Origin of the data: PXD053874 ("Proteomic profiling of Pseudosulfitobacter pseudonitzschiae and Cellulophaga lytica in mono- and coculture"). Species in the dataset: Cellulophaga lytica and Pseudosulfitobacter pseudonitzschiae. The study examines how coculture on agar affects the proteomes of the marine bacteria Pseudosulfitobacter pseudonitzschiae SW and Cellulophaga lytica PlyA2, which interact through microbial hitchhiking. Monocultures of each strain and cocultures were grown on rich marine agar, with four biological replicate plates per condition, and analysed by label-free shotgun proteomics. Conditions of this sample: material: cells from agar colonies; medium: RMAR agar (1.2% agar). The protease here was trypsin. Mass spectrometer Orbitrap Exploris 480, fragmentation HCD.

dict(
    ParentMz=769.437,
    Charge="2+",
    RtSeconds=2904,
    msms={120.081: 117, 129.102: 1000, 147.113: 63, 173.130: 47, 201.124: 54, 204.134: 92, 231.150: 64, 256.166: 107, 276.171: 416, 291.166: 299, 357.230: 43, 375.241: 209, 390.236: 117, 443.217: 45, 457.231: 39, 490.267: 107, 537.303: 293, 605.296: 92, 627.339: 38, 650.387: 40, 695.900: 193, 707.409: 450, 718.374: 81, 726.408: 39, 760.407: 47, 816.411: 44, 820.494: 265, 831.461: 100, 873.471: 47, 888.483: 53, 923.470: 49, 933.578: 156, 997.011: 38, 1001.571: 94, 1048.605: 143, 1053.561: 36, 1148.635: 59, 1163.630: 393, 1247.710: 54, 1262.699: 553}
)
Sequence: FKVDDLIGIFVSGK, probability 0.99
Mods: none; Molecular formula: C73H116N16O20; Calculated monoisotopic mass: 1536.8552 Da; Share of listed intensity explained: 90%; Cleavages seen: 13 of 13; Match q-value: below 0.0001; Taxon: Cellulophaga lytica; Neutral mass: 1536.859 Da
Fragment ions: 147.11 [y1], 204.13 [y2], 291.17 [y3], 390.24 [y4], 537.30 [y5], 650.39 [y6], 707.41 [y7], 820.49 [y8], 933.58 [y9], 1048.61 [y10], 1163.63 [y11], 1262.70 [y12], 695.90 [y13++], 276.17 [b2], 375.24 [b3], 490.27 [b4], 605.30 [b5], 718.37 [b6], 831.46 [b7], 888.48 [b8], 1001.57 [b9], 1148.64 [b10], 1247.71 [b11], 129.10 [y1-H2O], 357.23 [b3-H2O], 443.22 [int VDDL], 457.23 [int DDLI], 120.08 [imm F]